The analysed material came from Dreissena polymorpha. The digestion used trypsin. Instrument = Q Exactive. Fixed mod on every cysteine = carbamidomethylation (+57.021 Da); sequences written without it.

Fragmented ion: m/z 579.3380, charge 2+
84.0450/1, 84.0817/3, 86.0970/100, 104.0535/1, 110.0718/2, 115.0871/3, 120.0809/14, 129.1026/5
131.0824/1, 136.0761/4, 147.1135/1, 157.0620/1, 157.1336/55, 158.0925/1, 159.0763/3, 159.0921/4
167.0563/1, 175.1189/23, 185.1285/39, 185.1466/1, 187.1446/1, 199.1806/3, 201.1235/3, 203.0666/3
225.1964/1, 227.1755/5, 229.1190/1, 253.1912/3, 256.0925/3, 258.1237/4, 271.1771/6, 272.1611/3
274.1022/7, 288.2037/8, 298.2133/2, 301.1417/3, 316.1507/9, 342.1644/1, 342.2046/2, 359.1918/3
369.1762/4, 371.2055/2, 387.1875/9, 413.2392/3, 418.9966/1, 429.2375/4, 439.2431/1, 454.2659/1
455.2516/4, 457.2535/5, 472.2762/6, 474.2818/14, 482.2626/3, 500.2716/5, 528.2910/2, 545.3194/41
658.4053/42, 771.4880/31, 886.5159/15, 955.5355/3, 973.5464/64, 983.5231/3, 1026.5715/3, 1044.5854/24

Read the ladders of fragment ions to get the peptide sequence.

For precursor m/z 579.3380 and charge 2+: neutral mass 1156.661 Da.

y ladder, read from the C-terminal end, beginning with water plus a proton (19.018):
y1 175.1189: +156.1011 = R
y2 288.2037: +113.0848 = L/I
y3 474.2818: +186.0781 = W
y4 545.3194: +71.0376 = A
y5 658.4053: +113.0859 = L/I
y6 771.4880: +113.0827 = L/I
y7 886.5159: +115.0279 = D
y8 973.5464: +87.0305 = S
y9 1044.5854: +71.0390 = A
From the last y ion up to MH+: 113.08 = L/I

From a start of one proton (1.007), the b ions read from the N-terminal end:
b2 185.1285: +184.1212 = a gap consistent with A + L/I
b3 272.1611: +87.0326 = S
b4 387.1875: +115.0264 = D
b5 500.2716: +113.0841 = L/I

We match the spectrum to LASDLLAWIR, calculated mass 1156.660 Da. These steps cannot tell L from I.

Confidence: secure, 99%
Peak annotations:
- 86.0970: imm L/I
- 973.5464: y_8
- 157.1336: a_2
- 658.4053: y_5
- 545.3194: y_4
- 185.1285: b_2
- 771.4880: y_6
- 1044.5854: y_9
- 175.1189: y_1
- 886.5159: y_7
- 474.2818: y_3
- 387.1875: b_4
- 316.1507: internal SDL
- 288.2037: y_2
- 274.1022: internal ASD
- 472.2762: a_5
- 271.1771: y_2-NH3
- 457.2535: y_3-NH3
- 500.2716: b_5
- 227.1755: internal LL
- 159.0921: imm W
- 369.1762: b_4-H2O
- 258.1237: internal AW
- 429.2375: internal SDLL
- 1026.5715: y_9-H2O
- 159.0763: internal AS
- 482.2626: b_5-H2O
- 272.1611: b_3
- 199.1806: internal LL-CO
- 359.1918: a_4
- 203.0666: internal SD
- 955.5355: y_8-H2O
- 413.2392: internal DLLA
- 256.0925: internal ASD-H2O
- 201.1235: internal DL-CO
- 342.2046: internal DLL
- 528.2910: y_4-NH3
- 371.2055: internal LAW
- 298.2133: internal LLA
- 229.1190: internal DL
- 158.0925: y_1-NH3
- 131.0824: internal AS-CO